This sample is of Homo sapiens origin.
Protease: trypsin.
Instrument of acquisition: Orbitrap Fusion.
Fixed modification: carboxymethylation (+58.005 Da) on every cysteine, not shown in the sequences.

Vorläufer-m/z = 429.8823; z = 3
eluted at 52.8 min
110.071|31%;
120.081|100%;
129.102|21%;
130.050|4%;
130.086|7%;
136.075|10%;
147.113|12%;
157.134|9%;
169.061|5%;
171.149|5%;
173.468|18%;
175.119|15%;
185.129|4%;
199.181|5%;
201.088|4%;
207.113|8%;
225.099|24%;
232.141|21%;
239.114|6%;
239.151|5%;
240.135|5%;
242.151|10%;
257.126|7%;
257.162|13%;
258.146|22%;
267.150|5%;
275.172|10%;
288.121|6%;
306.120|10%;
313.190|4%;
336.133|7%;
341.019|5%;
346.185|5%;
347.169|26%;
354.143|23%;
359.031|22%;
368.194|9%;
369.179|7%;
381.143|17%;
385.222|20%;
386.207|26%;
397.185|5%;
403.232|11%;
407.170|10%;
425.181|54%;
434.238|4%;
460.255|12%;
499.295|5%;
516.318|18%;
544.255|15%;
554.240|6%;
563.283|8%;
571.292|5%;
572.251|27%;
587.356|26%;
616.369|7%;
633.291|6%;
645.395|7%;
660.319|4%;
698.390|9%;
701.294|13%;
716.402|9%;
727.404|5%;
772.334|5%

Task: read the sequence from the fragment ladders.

A neutral mass of 1286.625 Da follows from the precursor at m/z 429.8823 with charge 3+.

y series, C-terminal residue first, counted from water plus a proton (19.018):
y1 147.113: +128.095 = K
y2 275.172: +128.059 = Q
y3 403.232: +128.060 = Q
y4 516.318: +113.086 = L/I
y5 587.356: +71.038 = A
y6 716.402: +129.046 = E
From the end of the y ladder to the whole peptide (MH+): 571.23 = residues not identified by this step

The b series is read from the N-terminus and starts from a proton (1.007):
b2 225.099: +224.092 = a gap that may be H + S (this step gives no order)
b3 354.143: +129.044 = E
b4 425.181: +71.038 = A
b5 572.251: +147.070 = F
b6 701.294: +129.043 = E
b7 772.334: +71.040 = A

The steps fix [224.092]EAFEALQQK, where a mass stands for residues that they leave open. I and L are not distinguished.

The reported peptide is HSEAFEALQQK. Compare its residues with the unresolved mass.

224.092: HS, 224.091 by calculation
Its calculated mass is 1286.626 Da, and the precursor gives 1286.625.

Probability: 0.99
Fragment matches: {"imm F": 120.081, "b4": 425.181, "imm H": 110.071, "b5": 572.251, "y5": 587.356, "y3-NH3": 386.207, "b2": 225.099, "b3": 354.143, "y2-NH3": 258.146, "y1-H2O": 129.102, "y3-H2O": 385.222, "y4": 516.318, "a5": 544.255, "b6": 701.294, "y2-H2O": 257.162, "y1": 147.113, "y3": 403.232, "y2": 275.172, "b4-H2O": 407.170, "int(LQ)": 242.151, "y6": 716.402, "int(AL-CO)": 157.134, "y6-H2O": 698.390, "b3-H2O": 336.133, "y1-NH3": 130.086, "int(QQ)": 257.126, "b5-H2O": 554.240, "int(SEA)": 288.121, "a4": 397.185, "y4-NH3": 499.295, "b7": 772.334, "int(EA)": 201.088, "int(AL)": 185.129, "int(ALQ)": 313.190}